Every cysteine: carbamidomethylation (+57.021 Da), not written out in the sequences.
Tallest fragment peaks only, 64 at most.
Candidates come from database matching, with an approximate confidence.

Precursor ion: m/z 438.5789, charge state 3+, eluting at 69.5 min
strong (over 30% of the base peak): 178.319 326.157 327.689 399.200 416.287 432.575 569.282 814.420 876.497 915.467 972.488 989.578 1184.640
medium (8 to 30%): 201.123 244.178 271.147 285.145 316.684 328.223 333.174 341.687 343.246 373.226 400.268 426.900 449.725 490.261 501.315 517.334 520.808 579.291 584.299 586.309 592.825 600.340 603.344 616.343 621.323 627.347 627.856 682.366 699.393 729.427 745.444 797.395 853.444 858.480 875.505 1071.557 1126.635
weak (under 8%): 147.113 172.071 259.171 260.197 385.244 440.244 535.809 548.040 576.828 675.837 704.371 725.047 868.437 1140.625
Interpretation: NGHLFIDTGVLK (tentative) / NGHLFIDTGVIK (tentative)
Leucine and isoleucine cannot be told apart here.
Annotation (first sequence): 147.113 y1, 172.071 b2, 244.178 z2, 259.171 y5++, 260.197 y2, 285.145 b5++, 316.684 y6++, 326.157 c3, 333.174 b6-NH3++, 341.687 b6++, 343.246 z3, 373.226 y7++, 399.200 b7++, 400.268 z4, 416.287 y4, 432.575 prec-H2O+++, 449.725 b8++, 501.315 z5, 517.334 y5, 569.282 b5, 586.309 c5, 592.825 c11++, 600.340 y11++, 616.343 z6, 682.366 b6, 699.393 c6, 729.427 z7, 745.444 y7, 797.395 b7, 814.420 c7, 876.497 z8, 915.467 c8, 972.488 c9, 989.578 z9, 1071.557 c10, 1126.635 z10, 1184.640 c11

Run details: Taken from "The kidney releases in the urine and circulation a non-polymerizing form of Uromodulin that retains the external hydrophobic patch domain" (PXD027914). Enzymatic digestion was performed using trypsin. MS2 fragmentation method: EThcD.